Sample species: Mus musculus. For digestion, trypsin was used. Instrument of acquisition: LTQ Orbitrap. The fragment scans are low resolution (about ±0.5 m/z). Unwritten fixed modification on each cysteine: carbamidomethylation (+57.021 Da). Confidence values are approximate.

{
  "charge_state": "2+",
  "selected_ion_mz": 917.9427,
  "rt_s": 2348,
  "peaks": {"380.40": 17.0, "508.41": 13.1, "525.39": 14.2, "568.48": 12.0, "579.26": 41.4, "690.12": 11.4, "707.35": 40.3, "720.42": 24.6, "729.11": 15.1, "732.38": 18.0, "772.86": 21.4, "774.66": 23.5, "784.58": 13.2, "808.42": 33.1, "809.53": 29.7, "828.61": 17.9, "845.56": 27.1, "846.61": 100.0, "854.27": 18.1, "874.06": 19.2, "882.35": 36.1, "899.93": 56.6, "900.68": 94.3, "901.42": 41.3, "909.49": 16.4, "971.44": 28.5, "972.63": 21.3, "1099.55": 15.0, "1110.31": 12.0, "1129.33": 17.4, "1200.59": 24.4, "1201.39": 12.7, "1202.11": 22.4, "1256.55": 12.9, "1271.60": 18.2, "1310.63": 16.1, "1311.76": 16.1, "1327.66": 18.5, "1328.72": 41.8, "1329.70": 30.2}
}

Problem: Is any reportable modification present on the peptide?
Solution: Yes, list a heavy SILAC label on R17.

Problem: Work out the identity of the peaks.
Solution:
380.40 → y3
508.41 → y4
579.26 → y5
707.35 → y6
808.42 → y7
971.44 → y8
1099.55 → y9
1200.59 → y10
1271.60 → y11
1328.72 → y12
729.11 → y13²⁺
772.86 → y14²⁺
882.35 → y16²⁺
1256.55 → b12
1327.66 → b13
1310.63 → y12-H2O or b13-NH3
972.63 → y8 13C
1329.70 → y12 13C

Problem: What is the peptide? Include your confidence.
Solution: AGYSQGATQYTQAQQAR[+6.0201] [0.99]

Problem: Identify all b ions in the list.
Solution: b12 and b13.

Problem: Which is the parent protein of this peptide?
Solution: Zinc finger RNA-binding protein (Zfr, O88532), residues 192 to 208.

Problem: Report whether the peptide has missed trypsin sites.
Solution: There are none.

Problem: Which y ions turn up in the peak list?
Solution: y3, y4, y5, y6, y7, y8, y9, y10, y11, y12, y13, y14 and y16.